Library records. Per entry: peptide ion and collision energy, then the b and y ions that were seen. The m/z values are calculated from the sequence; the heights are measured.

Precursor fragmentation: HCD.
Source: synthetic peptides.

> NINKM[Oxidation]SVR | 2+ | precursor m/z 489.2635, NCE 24
175.119 [1600] = y(1) | 228.134 [3799] = b(2) | 274.187 [200] = y(2) | 318.679 [200] = y(5)++ | 342.177 [700] = b(3) | 361.219 [1100] = y(3) | 375.700 [5000] = y(6)++ | 432.242 [2200] = y(7)++ | 470.272 [300] = b(4) | 508.255 [2200] = y(4)
617.308 [100] = b(5) | 636.350 [2100] = y(5) | 750.393 [10000] = y(6) | 803.408 [500] = b(7)

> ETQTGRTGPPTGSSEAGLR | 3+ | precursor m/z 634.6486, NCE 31
175.119 [900] = y(1) | 231.098 [800] = b(2) | 316.672 [200] = y(6)++ | 345.224 [900] = y(3) | 416.201 [300] = b(8)++ | 416.262 [1899] = y(4) | 487.749 [800] = y(10)++ | 536.275 [2800] = y(11)++ | 545.304 [1000] = y(5) | 632.336 [1801] = y(6)
673.326 [300] = b(6) | 693.360 [700] = y(14)++ | 719.368 [1500] = y(7) | 721.871 [6001] = y(15)++ | 772.395 [10000] = y(16)++ | 776.390 [3501] = y(8) | 831.396 [1300] = b(8) | 836.424 [6001] = y(17)++ | 877.437 [2700] = y(9) | 974.490 [4099] = y(10)

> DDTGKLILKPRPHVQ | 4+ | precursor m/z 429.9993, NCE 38
147.076 [6499] = y(1) | 231.061 [2300] = b(2) | 246.145 [1500] = y(2) | 332.109 [200] = b(3) | 367.209 [1100] = y(6)++ | 383.204 [200] = y(3) | 431.256 [1400] = y(7)++ | 462.630 [200] = y(12)+++ | 480.257 [1100] = y(4) | 487.798 [1100] = y(8)++
517.225 [300] = b(5) | 544.340 [800] = y(9)++ | 600.882 [1400] = y(10)++ | 630.309 [1100] = b(6) | 636.358 [400] = y(5) | 693.441 [200] = y(12)++ | 733.410 [10000] = y(6) | 736.423 [300] = b(13)++ | 743.393 [300] = b(7) | 861.505 [1600] = y(7)
974.589 [1600] = y(8) | 1087.673 [200] = y(9)

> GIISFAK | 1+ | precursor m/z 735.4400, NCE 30
147.113 [1000] = y(1) | 218.150 [3701] = y(2) | 365.218 [3401] = y(3) | 371.229 [3501] = b(4) | 452.250 [10000] = y(4) | 518.297 [3101] = b(5) | 565.334 [9399] = y(5) | 589.334 [1300] = b(6)

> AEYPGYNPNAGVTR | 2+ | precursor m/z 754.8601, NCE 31
175.119 [300] = y(1) | 201.087 [2000] = b(2) | 276.167 [300] = y(2) | 357.698 [400] = y(7)++ | 364.150 [400] = b(3) | 414.720 [100] = y(8)++ | 432.257 [600] = y(4) | 503.294 [400] = y(5) | 518.225 [200] = b(5) | 573.289 [10000] = y(11)++
617.337 [400] = y(6) | 654.820 [3201] = y(12)++ | 681.288 [200] = b(6) | 714.389 [7402] = y(7) | 828.432 [3501] = y(8) | 991.496 [1100] = y(9) | 1048.517 [2500] = y(10) | 1145.570 [5601] = y(11) | 1308.633 [300] = y(12)

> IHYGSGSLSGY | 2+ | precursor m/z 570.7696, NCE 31
182.081 [10000] = y(1) | 239.103 [5601] = y(2) | 251.150 [1600] = b(2) | 326.135 [1600] = y(3) | 351.664 [300] = b(7)++ | 414.214 [1100] = b(3) | 439.219 [300] = y(4) | 451.722 [300] = b(9)++ | 471.235 [500] = b(4) | 480.233 [200] = b(10)++
558.267 [300] = b(5) | 615.289 [500] = b(6) | 702.321 [2200] = b(7) | 815.405 [1400] = b(8) | 902.437 [1300] = b(9) | 959.458 [1300] = b(10)

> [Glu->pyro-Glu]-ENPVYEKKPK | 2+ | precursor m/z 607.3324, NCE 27
147.113 [600] = y(1) | 226.082 [400] = b(2) | 244.166 [7598] = y(2) | 323.135 [3799] = b(3) | 372.261 [2800] = y(3) | 396.734 [500] = y(6)++ | 422.203 [7402] = b(4) | 494.795 [10000] = y(8)++ | 500.355 [2800] = y(4) | 534.280 [400] = b(9)++
585.267 [2400] = b(5) | 629.398 [3999] = y(5) | 714.309 [600] = b(6) | 792.461 [5400] = y(6) | 891.530 [700] = y(7) | 970.499 [2800] = b(8) | 988.583 [300] = y(8) | 1067.552 [100] = b(9)

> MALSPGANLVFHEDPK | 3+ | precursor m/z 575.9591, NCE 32
147.113 [800] = y(1) | 203.085 [4199] = b(2) | 244.166 [10000] = y(2) | 313.151 [200] = y(5)++ | 316.169 [1300] = b(3) | 359.193 [200] = y(3) | 403.201 [600] = b(4) | 436.219 [400] = y(7)++ | 488.235 [300] = y(4) | 585.301 [100] = y(10)++
613.812 [200] = y(11)++ | 625.294 [600] = y(5) | 662.338 [3201] = y(12)++ | 705.854 [1000] = y(13)++ | 742.355 [200] = b(8) | 762.396 [100] = y(14)++ | 772.362 [1200] = y(6) | 871.431 [900] = y(7) | 1098.558 [400] = y(9) | 1226.616 [400] = y(11)
1323.669 [300] = y(12)

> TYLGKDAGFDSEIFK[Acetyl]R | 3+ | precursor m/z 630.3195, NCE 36
175.119 [3799] = y(1) | 246.650 [300] = y(3)++ | 265.118 [4399] = b(2) | 303.192 [300] = y(4)++ | 345.224 [2100] = y(2) | 378.202 [200] = b(3) | 492.293 [10000] = y(3) | 605.377 [7202] = y(4) | 678.346 [300] = b(6) | 727.867 [800] = y(12)++
734.420 [2500] = y(5) | 756.378 [800] = y(13)++ | 806.404 [400] = b(8) | 812.920 [500] = y(14)++ | 821.452 [5000] = y(6) | 936.479 [3101] = y(7) | 1083.547 [1100] = y(8) | 1140.568 [2600] = y(9) | 1211.605 [1801] = y(10) | 1326.632 [2300] = y(11)

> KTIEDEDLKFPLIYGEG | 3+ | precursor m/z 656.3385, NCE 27
205.082 [900] = y(2) | 230.150 [200] = b(2) | 262.103 [1899] = y(3) | 343.234 [200] = b(3) | 425.167 [2100] = y(4) | 472.277 [300] = b(4) | 538.251 [200] = y(5) | 587.304 [300] = b(5) | 610.314 [500] = b(10)++ | 658.840 [400] = b(11)++
715.382 [3601] = b(12)++ | 748.388 [200] = y(7) | 771.924 [10000] = b(13)++ | 831.373 [700] = b(7) | 853.456 [2500] = b(14)++ | 881.967 [2500] = b(15)++ | 895.456 [100] = y(8) | 944.457 [1200] = b(8) | 946.488 [200] = b(16)++ | 1072.552 [300] = b(9)
1219.620 [200] = b(10)

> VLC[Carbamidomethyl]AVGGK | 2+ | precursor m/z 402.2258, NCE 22
204.134 [100] = y(2) | 213.160 [2600] = b(2) | 261.156 [600] = y(3) | 296.150 [700] = y(6)++ | 352.692 [1100] = y(7)++ | 360.224 [400] = y(4) | 373.190 [400] = b(3) | 431.261 [1200] = y(5) | 444.228 [100] = b(4) | 591.292 [10000] = y(6)
704.376 [2200] = y(7)

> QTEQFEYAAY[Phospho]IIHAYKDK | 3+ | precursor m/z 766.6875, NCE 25
230.114 [1100] = b(2) | 262.140 [700] = y(2) | 359.156 [1400] = b(3) | 651.318 [2800] = y(10)++ | 686.837 [4800] = y(11)++ | 768.368 [7598] = y(12)++ | 832.890 [8198] = y(13)++ | 906.424 [10000] = y(14)++ | 970.453 [1600] = y(15)++ | 1034.974 [3899] = y(16)++
1076.475 [1100] = b(17)++ | 1085.498 [1000] = y(17)++

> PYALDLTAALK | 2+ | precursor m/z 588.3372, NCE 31
147.113 [800] = y(1) | 260.197 [600] = y(2) | 261.123 [4900] = b(2) | 331.234 [600] = y(3) | 332.160 [3701] = b(3) | 402.271 [600] = y(4) | 445.245 [700] = b(4) | 503.319 [800] = y(5) | 560.271 [800] = b(5) | 616.403 [1600] = y(6)
673.356 [200] = b(6) | 731.430 [2900] = y(7) | 774.403 [200] = b(7) | 844.514 [3601] = y(8) | 915.551 [10000] = y(9) | 1078.614 [4800] = y(10)

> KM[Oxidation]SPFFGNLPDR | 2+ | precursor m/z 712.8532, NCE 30
175.119 [3201] = y(1) | 276.138 [2200] = b(2) | 363.170 [1400] = b(3) | 387.199 [2900] = y(3) | 500.283 [700] = y(4) | 531.772 [2000] = y(9)++ | 575.288 [1100] = y(10)++ | 607.291 [200] = b(5) | 614.326 [500] = y(5) | 648.806 [700] = y(11)++
671.347 [3301] = y(6) | 754.359 [400] = b(6) | 818.416 [2800] = y(7) | 965.484 [1300] = y(8) | 1038.508 [600] = b(9) | 1062.537 [10000] = y(9) | 1149.569 [9702] = y(10) | 1250.587 [800] = b(11) | 1296.604 [2300] = y(11)